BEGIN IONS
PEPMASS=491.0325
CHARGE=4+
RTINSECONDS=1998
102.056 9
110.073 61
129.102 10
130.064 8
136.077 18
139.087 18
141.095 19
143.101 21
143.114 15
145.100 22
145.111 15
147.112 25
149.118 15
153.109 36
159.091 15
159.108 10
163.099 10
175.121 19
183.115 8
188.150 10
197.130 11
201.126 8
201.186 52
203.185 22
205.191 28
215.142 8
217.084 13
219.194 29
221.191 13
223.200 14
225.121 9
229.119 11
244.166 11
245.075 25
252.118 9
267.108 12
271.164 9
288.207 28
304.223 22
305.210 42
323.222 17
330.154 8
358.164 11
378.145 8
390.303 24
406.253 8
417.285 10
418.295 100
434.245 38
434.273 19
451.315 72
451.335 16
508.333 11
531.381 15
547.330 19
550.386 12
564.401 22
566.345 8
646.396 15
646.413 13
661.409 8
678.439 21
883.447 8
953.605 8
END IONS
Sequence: [+304.2054]-ILDEIEEHNIK[+304.2054]
Certainty: high, 99%
Molecular formula: C73[13C]14H145N21[15N]2O27; Precursor mass error: -4.2 ppm; Intensity explained: 31%; Backbone bonds with an ion: 6 of 10; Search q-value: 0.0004; Neutral mass: 1960.101 Da; Residues whose order the peaks leave open: E4-H8
Peak labels: 102.056 (imm(E)), 110.073 (imm(H)), 305.210 (intact tag), 390.303 (a1), 418.295 (b1), 451.315 (y1), 531.381 (b2), 564.401 (y2), 646.413 (b3), 661.409 (y3-NH3), 678.439 (y3)

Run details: Sampled organism(s): Felis catus. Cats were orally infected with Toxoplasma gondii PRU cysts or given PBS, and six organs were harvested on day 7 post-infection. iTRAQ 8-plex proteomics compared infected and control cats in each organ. Sample details: time: 7 days post-infection. The proteins underwent trypsin digestion. The instrument was TripleTOF 5600.